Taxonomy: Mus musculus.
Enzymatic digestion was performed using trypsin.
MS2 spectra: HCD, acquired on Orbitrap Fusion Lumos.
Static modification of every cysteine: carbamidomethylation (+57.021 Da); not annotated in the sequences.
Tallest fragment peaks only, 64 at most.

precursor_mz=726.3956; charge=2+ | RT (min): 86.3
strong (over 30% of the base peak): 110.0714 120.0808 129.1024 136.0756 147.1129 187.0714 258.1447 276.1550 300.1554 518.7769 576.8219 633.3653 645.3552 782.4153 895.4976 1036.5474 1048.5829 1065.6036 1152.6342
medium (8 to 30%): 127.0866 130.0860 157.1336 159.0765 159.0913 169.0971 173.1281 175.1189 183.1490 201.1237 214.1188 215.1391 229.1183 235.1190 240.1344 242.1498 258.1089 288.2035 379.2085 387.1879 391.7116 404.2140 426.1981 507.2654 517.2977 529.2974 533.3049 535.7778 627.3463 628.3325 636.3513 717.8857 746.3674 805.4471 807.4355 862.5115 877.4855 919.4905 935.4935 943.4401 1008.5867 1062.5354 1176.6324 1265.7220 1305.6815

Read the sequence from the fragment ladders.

The precursor ion at m/z 726.3956 carries charge 2+, so its neutral mass is 1450.777 Da.

y series (read from the C-terminus; start 19.018, water plus a proton):
y1 147.1129: +128.0951 = K
y2 276.1550: +129.0421 = E
y3 404.2140: +128.0590 = Q
y4 517.2977: +113.0837 = L/I
y5 645.3552: +128.0575 = Q
y6 782.4153: +137.0601 = H
y7 895.4976: +113.0823 = L/I
y8 1008.5867: +113.0891 = L/I
y9 1065.6036: +57.0169 = G
y10 1152.6342: +87.0306 = S
y11 1265.7220: +113.0878 = L/I
Last y ion to MH+: 186.06 = a gap that could be W, or A + D, or E + G

b series | from N-terminus | start H+ (1.007):
b 187.0714: +186.0641 = a gap that could be W, or A + D, or E + G
b 300.1554: +113.0840 = L/I
b 387.1879: +87.0325 = S
b 807.4355: +420.2476 = a stretch of undetermined residues
b 935.4935: +128.0580 = Q
b 1048.5829: +113.0894 = L/I
b 1176.6324: +128.0495 = Q
b 1305.6815: +129.0491 = E
Whole peptide (MH+, less water) minus the last b ion: 128.09 = K

From these steps alone: <186.0641>LSGLLHQLQEK. Leu and Ile weigh the same, so both are written L.

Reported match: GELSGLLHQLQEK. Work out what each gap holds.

GE weighs 186.064, for the gap of 186.0641.
Total: 1450.778 Da calculated, 1450.777 Da from the precursor.

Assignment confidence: very high, 99%
Marked peaks: 110.07 (Imm-H), 129.10 (y1-H2O), 130.09 (y1-NH3), 147.11 (y1), 159.08 (a2), 173.13 (internal LS-CO), 187.07 (b2), 201.12 (internal LS), 242.15 (internal QL), 258.11 (internal QE), 258.14 (y2-H2O), 276.16 (y2), 300.16 (b3), 379.21 (internal LHQ), 387.19 (b4), 391.71 (y6²⁺), 404.21 (y3), 426.20 (b5-H2O), 507.27 (internal HQLQ), 517.30 (y4), 533.30 (y9²⁺), 576.82 (y10²⁺), 627.35 (y5-H2O), 628.33 (y5-NH3), 633.37 (y11²⁺), 645.36 (y5), 717.89 (precursor-NH3²⁺), 782.42 (y6), 807.44 (b8), 877.49 (y7-H2O), 895.50 (y7), 935.49 (b9), 1008.59 (y8), 1048.58 (b10), 1065.60 (y9), 1152.63 (y10), 1176.63 (b11), 1265.72 (y11), 1305.68 (b12)